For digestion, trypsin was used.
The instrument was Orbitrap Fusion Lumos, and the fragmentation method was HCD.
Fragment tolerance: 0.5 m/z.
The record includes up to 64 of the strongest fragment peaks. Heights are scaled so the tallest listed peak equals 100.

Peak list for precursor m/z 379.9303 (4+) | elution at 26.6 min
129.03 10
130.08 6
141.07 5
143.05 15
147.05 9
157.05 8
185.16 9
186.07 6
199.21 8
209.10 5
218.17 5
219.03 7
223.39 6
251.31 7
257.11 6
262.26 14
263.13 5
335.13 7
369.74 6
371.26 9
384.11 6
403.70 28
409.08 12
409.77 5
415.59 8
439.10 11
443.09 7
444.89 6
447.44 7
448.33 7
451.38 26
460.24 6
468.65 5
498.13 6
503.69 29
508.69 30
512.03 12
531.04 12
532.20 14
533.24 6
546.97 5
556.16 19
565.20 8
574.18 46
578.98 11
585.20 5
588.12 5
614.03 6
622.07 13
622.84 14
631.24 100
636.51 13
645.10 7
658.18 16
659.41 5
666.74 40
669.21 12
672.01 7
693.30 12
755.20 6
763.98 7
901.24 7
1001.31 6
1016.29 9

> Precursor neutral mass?
That works out to 1515.692 Da: (m/z − 1.00728) × 4.

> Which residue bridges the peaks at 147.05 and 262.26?
Gap: 115.21 | Match: aspartate (D) | Residue mass: 115.03

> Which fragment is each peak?
129.03 [y1-H2O]; 147.05 [y1]; 157.05 [a2]; 185.16 [b2]; 262.26 [y2]; 403.70 [b8-H2O²⁺]; 409.08 [y3]; 451.38 [y7²⁺]; 508.69 [y8²⁺]; 556.16 [y4]; 574.18 [y9²⁺]; 631.24 [y10²⁺]; 666.74 [y11²⁺]; 693.30 [y5]; 901.24 [y7]; 1016.29 [y8]

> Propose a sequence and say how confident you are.
IAANMDHAHFFDK
Certainty: 99%

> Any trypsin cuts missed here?
Missed cleavages: none.

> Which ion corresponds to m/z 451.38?
That peak, m/z 451.38, is y7²⁺: the last 7 residues (HAHFFDK), charge 2+.

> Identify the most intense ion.
m/z 631.24 is labelled y10²⁺, which refers to the last 10 residues (NMDHAHFFDK), charge 2+.